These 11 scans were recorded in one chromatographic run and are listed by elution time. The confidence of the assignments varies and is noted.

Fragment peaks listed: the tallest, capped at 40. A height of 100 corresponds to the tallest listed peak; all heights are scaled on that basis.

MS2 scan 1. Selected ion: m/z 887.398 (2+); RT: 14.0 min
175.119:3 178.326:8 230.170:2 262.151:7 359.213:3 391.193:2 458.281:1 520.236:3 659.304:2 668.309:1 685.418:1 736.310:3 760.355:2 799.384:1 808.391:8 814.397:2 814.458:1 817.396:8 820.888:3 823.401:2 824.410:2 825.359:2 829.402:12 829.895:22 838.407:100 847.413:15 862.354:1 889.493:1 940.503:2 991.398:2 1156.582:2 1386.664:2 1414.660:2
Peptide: (tmt)-EVAREGS(ph)SEEESR
ID confidence: confident, 98%
Formula: C64[13C]4H114N20[15N]O32P; Explained intensity: 61%; Stretches of unproven order: A3-R4, G6-S7, S8-E9
Fragment annotation: 175.119 y1; 230.170 whole tag; 262.151 y2; 359.213 b1; 391.193 y3; 458.281 b2; 520.236 y4; 659.304 y12-H3PO4²⁺; 685.418 b4; 736.310 y6; 814.458 b5; 838.407 precursor-H3PO4²⁺; 862.354 y8-H3PO4; 940.503 b7-H3PO4; 991.398 y9-H3PO4; 1156.582 b9-H3PO4; 1414.660 b11-H3PO4

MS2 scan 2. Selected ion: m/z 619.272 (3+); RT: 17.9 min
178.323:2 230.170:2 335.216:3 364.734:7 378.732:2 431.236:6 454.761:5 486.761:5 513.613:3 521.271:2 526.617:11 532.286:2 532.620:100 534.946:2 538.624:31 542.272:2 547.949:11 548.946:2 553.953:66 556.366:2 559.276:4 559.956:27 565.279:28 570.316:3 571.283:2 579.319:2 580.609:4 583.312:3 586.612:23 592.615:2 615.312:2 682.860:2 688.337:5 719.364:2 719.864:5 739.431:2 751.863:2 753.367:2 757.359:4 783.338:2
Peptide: (tmt)-T(ph)LSRSM(ox)S(ph)QEAQRG
ID confidence: tentative, 45%
Other contenders: (tmt)-TLS(ph)RSM(ox)S(ph)QEAQRG (doubtful, 25%); (tmt)-TLSRS(ph)M(ox)S(ph)QEAQRG (doubtful, 5%)
The doubt is over which residue is modified.
Fragment annotation, taking the likeliest candidate: 230.170 whole tag; 335.216 b4-H3PO4²⁺; 378.732 b5-H3PO4²⁺; 431.236 y4; 542.272 y5-H2O; 583.312 a3; 586.612 precursor-H3PO4³⁺; 688.337 y6; 757.359 y7-H3PO4

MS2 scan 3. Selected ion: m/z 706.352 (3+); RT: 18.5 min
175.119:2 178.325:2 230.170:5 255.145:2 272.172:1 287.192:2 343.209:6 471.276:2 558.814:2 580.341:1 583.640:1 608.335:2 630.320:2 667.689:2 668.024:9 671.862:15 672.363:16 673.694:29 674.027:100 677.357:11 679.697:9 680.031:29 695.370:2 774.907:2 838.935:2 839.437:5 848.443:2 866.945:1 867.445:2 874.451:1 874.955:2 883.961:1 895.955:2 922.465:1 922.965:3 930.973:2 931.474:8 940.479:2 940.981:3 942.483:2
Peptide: (tmt)-GPSHS(ph)PEK(tmt)ESAEAPR
ID confidence: confident, 99%
Formula: C81[13C]8H144N23[15N]2O32P; Explained intensity: 39%; Stretches of unproven order: P2-S3, P6-E7, K8-E9, S10-E12
Fragment annotation: 175.119 y1; 230.170 whole tag; 255.145 y2-NH3; 272.172 y2; 287.192 b1; 343.209 y3; 471.276 b3; 558.814 y8²⁺; 580.341 a4; 608.335 b4; 630.320 y6; 671.862 y10²⁺; 672.363 y10²⁺ isotope; 673.694 precursor-H3PO4³⁺; 677.357 b5-H3PO4; 774.907 y12-H3PO4²⁺; 838.935 b12-H3PO4²⁺; 839.437 b12-H3PO4²⁺ isotope; 866.945 y14-H3PO4²⁺; 867.445 y14-H3PO4²⁺ isotope; 874.451 b13-H3PO4²⁺; 874.955 b13-H3PO4²⁺ isotope

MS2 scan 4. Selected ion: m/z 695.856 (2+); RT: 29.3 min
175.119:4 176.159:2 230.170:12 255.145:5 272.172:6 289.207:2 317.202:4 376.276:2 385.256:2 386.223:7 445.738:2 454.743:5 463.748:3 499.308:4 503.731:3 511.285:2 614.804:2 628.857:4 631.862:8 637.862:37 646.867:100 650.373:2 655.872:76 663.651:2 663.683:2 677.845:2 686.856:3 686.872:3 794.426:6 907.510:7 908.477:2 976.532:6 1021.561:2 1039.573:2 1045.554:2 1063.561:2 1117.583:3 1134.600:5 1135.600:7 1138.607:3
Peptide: (tmt)-SS(ph)LGSHQLPR
ID confidence: fairly confident, 95%
Formula: C53[13C]4H97N17[15N]O20P; Explained intensity: 52%; Stretches of unproven order: G4-S5, H6-Q7
Fragment annotation: 175.119 y1; 230.170 whole tag; 255.145 y2-NH3; 272.172 y2; 289.207 a1; 317.202 b1; 385.256 y3; 386.223 b2-H3PO4; 454.743 b7-H3PO4²⁺; 499.308 b3-H3PO4; 503.731 b7²⁺; 511.285 b8-H3PO4²⁺; 646.867 precursor-H3PO4²⁺; 650.373 y5; 686.856 precursor-H2O²⁺; 794.426 y7; 907.510 y8; 908.477 b7-H3PO4; 976.532 y9-H3PO4; 1021.561 b8-H3PO4

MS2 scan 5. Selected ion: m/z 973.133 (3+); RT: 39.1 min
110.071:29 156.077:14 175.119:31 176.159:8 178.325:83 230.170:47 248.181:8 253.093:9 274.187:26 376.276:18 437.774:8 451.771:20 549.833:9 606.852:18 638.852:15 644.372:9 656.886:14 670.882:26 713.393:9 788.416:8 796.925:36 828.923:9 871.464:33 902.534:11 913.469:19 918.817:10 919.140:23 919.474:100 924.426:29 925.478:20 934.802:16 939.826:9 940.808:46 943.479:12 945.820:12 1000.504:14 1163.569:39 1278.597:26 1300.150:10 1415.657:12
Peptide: (tmt)-GK(tmt)EEM(ox)LNQHDYESAS(ph)LQEVR
ID confidence: fairly confident, 95%
Formula: C114[13C]8H196N31[15N]2O45PS; Explained intensity: 37%; Stretches of unproven order: G1-E4, M5-N7, Q8-D10, Y11-S15, L16-E18
Fragment annotation: 110.071 imm(H); 175.119 y1; 230.170 whole tag; 274.187 y2; 451.771 b4²⁺; 638.852 b7²⁺; 644.372 y5; 713.393 y6-H3PO4; 828.923 b10²⁺; 871.464 y8-H3PO4; 902.534 b4; 1000.504 y9-H3PO4; 1163.569 y10-H3PO4; 1278.597 y11-H3PO4; 1415.657 y12-H3PO4

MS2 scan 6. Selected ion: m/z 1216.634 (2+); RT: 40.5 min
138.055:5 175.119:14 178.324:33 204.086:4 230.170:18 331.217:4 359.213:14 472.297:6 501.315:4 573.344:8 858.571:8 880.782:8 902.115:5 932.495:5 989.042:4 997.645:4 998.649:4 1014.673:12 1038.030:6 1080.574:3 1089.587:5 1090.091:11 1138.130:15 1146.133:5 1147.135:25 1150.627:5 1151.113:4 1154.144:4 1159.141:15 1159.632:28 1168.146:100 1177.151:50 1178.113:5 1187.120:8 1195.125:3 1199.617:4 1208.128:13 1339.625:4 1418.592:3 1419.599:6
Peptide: (tmt)-ELTY(ph)QTEEDRK(tmt)NVLR
ID confidence: tentative, 55%
Other contenders: (tmt)-ELTYQT(ph)EEDRK(tmt)NVLR (tentative, 40%)
The doubt is over which residue is modified.
Fragment annotation, taking the likeliest candidate: 175.119 y1; 230.170 whole tag; 331.217 a1; 359.213 b1; 472.297 b2; 501.315 y4; 573.344 b3; 858.571 y5; 997.645 y6-NH3; 998.649 y6-NH3 isotope; 1014.673 y6; 1208.128 precursor-NH3²⁺; 1418.592 b9

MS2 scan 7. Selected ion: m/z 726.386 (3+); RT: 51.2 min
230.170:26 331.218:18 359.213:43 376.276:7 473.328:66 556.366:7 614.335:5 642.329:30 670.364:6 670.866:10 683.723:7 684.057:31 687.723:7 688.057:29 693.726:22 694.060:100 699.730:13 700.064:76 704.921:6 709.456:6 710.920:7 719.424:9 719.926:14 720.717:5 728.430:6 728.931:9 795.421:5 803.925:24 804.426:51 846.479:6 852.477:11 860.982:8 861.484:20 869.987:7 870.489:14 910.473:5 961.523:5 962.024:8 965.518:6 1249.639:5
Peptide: (tmt)-EPGEPPLFSRPST(ph)PK(tmt)
ID confidence: leaning, 80%
Other contenders: (tmt)-EPGEPPLFSRPS(ph)TPK(tmt) (doubtful, 5%)
The doubt is over which residue is modified.
Fragment annotation, taking the likeliest candidate: 230.170 whole tag; 331.218 a1; 359.213 b1; 376.276 y1; 473.328 y2; 556.366 y3-H3PO4; 614.335 a4; 642.329 b4; 670.364 b10²⁺; 670.866 b10²⁺ isotope; 693.726 precursor-H3PO4³⁺; 719.424 y11-H3PO4²⁺; 719.926 y11-H3PO4²⁺ isotope; 803.925 b13-H3PO4²⁺; 860.982 y14-H3PO4²⁺

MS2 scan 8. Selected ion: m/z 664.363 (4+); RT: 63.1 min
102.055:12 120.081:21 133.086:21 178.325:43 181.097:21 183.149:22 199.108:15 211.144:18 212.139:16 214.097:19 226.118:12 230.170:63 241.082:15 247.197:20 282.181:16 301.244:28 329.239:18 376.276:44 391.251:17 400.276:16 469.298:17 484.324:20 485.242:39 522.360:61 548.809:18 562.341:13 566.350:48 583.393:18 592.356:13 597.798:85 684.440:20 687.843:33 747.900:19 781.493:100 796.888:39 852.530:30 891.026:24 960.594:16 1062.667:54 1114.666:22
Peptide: (tmt)-RFST(ph)PAPQPTAEPLAPTVLVPR
ID confidence: leaning, 70%
Other contenders: (tmt)-RFS(ph)TPAPQPTAEPLAPTVLVPR (doubtful, 20%)
The doubt is over which residue is modified.
Fragment annotation, taking the likeliest candidate: 102.055 imm(E); 120.081 imm(F); 181.097 PT-H2O internal; 183.149 PL-CO internal; 199.108 PT internal; 211.144 PL internal; 226.118 PQ internal; 230.170 whole tag; 282.181 PLA internal; 391.251 y7²⁺; 484.324 y4; 485.242 b6²⁺; 548.809 b8-H3PO4²⁺; 583.393 y5; 597.798 b8²⁺; 684.440 y6; 687.843 b10-H2O²⁺; 747.900 b12-H3PO4²⁺; 781.493 y7; 796.888 b12²⁺; 852.530 y8; 1062.667 y10

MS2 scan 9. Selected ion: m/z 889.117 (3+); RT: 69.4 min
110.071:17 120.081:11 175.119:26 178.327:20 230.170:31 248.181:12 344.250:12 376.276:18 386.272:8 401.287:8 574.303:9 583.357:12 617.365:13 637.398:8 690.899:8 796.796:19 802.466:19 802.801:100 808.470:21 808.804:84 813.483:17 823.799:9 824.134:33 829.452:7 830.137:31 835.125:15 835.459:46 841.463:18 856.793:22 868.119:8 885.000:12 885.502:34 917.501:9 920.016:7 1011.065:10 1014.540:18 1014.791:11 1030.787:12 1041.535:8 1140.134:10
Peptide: (tmt)-RS(ph)LS(ph)PTYIELM(ox)RPVSELIR
ID confidence: doubtful, 25%
Other contenders: (tmt)-RSLS(ph)PTY(ph)IELM(ox)RPVSELIR (doubtful, 25%); (tmt)-RSLS(ph)PT(ph)YIELM(ox)RPVSELIR (doubtful, 15%); (tmt)-RS(ph)LSPTY(ph)IELM(ox)RPVSELIR (doubtful, 15%)
The doubt is over which residue is modified.
Fragment annotation, taking the likeliest candidate: 175.119 y1; 230.170 whole tag; 386.272 b1; 401.287 y3; 617.365 y5; 813.483 y7

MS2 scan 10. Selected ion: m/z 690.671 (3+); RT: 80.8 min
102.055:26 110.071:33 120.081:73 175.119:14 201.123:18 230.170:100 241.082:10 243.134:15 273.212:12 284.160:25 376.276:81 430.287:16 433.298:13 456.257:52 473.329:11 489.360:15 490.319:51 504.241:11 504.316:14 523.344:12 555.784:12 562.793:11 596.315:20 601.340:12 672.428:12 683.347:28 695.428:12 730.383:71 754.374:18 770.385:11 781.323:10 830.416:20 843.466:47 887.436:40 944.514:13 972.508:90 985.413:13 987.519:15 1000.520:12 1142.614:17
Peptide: (tmt)-LEEELELGFSAS(ph)PPSR
ID confidence: confident, 98%
Formula: C85[13C]4H142N20[15N]O33P; Explained intensity: 62%; Stretches of unproven order: L1-E3, S10-S12, P13-S15
Fragment annotation: 102.055 imm(E); 120.081 imm(F); 175.119 y1; 230.170 whole tag; 243.134 EL internal; 456.257 y4; 596.315 y6-H3PO4; 601.340 b3; 683.347 y7-H3PO4; 730.383 b4; 781.323 y7; 830.416 y8-H3PO4; 843.466 b5; 887.436 y9-H3PO4; 944.514 a6; 972.508 b6; 985.413 y9; 1000.520 y10-H3PO4; 1142.614 b8

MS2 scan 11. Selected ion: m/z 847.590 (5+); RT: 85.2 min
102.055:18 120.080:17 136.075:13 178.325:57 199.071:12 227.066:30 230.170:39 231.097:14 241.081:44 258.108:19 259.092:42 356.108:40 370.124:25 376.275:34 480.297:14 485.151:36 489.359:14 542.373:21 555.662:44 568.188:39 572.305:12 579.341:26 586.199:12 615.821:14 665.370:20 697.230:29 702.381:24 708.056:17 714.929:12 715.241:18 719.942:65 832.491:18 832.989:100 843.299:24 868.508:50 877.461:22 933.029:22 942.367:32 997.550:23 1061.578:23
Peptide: (ac)-S(ph)DEETEQVEEEAQEEEVQEEAPEPEEK(tmt)PRPK(tmt)
ID confidence: confident, 99%
Formula: C168[13C]8H276N41[15N]2O75P; Explained intensity: 73%; Stretches of unproven order: S1-V17, P22-E23, P24-E26, K27-P30
Fragment annotation: 102.055 imm(E); 227.066 b2-H3PO4; 230.170 whole tag; 231.097 ET internal; 241.081 EE-H2O internal; 258.108 EQ internal; 259.092 EE internal; 356.108 b3-H3PO4; 376.275 y1; 480.297 y8³⁺; 485.151 b4-H3PO4; 542.373 y5²⁺; 555.662 y10³⁺; 579.341 y11³⁺; 586.199 b5-H3PO4; 665.370 y13³⁺; 708.056 y14³⁺; 715.241 b6-H3PO4; 719.942 y8²⁺; 832.989 y10²⁺; 843.299 b7-H3PO4; 868.508 y11²⁺; 933.029 y12²⁺; 942.367 b8-H3PO4; 997.550 y13²⁺; 1061.578 y14²⁺

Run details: Taxonomy: Mus musculus. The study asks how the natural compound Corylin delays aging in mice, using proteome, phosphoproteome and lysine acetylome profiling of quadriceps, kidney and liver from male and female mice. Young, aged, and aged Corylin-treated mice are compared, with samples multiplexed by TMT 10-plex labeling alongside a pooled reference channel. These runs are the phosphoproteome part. Conditions of this sample: strain: C57BL/6J; material: quadriceps muscle; extract: TiO2 phosphopeptide enrichment (acetyl-lysine flow-through); sex: male; mixed groups: young, aged, aged + Corylin, pooled reference. The protease here was trypsin. MS/MS acquired on Orbitrap Fusion Lumos.